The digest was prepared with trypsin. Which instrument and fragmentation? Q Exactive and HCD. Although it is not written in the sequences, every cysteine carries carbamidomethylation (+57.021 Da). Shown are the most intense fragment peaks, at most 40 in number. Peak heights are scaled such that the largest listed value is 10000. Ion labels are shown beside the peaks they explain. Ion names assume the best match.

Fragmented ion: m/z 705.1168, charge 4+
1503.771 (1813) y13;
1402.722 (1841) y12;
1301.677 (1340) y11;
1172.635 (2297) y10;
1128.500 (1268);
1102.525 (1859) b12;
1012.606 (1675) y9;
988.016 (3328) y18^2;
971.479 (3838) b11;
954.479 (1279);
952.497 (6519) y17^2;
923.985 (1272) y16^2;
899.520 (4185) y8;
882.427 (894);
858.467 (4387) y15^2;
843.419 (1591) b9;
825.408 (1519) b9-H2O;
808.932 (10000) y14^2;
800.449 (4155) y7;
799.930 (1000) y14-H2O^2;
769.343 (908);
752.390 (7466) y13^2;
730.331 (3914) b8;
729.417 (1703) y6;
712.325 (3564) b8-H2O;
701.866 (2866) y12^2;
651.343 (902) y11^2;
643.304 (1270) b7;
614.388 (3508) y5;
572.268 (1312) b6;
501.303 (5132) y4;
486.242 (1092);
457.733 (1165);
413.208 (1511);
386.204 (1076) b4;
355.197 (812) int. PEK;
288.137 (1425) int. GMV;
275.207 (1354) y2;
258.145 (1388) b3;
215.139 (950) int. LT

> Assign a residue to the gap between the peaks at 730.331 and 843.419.
The observed gap, 113.088, agrees with the residue mass of leucine or isoleucine (L/I), 113.084.

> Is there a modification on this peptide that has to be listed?
Yes: deamidation on N5.

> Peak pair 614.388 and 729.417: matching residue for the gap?
Between the peaks lies a gap of 115.029, matching aspartate (D), for which the residue mass is 115.027.

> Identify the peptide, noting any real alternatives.
SGLQN(+0.98)AASIAGMVLTTECIVADLPEKK, 95%